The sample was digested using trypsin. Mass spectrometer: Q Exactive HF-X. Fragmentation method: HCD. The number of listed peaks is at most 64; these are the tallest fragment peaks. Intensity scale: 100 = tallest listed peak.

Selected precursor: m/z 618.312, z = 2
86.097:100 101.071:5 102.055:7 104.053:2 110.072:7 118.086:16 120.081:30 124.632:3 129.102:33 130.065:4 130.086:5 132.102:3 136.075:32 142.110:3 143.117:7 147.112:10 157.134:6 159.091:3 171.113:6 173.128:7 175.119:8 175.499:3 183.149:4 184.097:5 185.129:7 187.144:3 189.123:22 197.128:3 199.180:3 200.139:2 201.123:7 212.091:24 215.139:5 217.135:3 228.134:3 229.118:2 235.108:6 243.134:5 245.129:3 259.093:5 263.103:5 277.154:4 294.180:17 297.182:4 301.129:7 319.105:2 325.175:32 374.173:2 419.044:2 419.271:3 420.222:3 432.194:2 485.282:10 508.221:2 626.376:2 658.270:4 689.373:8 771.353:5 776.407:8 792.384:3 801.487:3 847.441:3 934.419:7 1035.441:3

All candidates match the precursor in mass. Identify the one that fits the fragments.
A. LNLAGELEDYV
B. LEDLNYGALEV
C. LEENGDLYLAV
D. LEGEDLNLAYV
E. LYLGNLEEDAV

Answer: C (LEENGDLYLAV). Series b and y, matched ions: 2 for A, 2 for B, 6 for C, 3 for D and 3 for E.

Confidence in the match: secure
Annotation: 118.086 y1 +V | 189.123 y2 +A | 243.134 b2 +LE | 658.270 b6 | 771.353 b7 +L | 934.419 b8 +Y | 171.113 y2-H2O | 215.139 a2 | 86.097 Imm-L/I | 102.055 Imm-E | 136.075 Imm-Y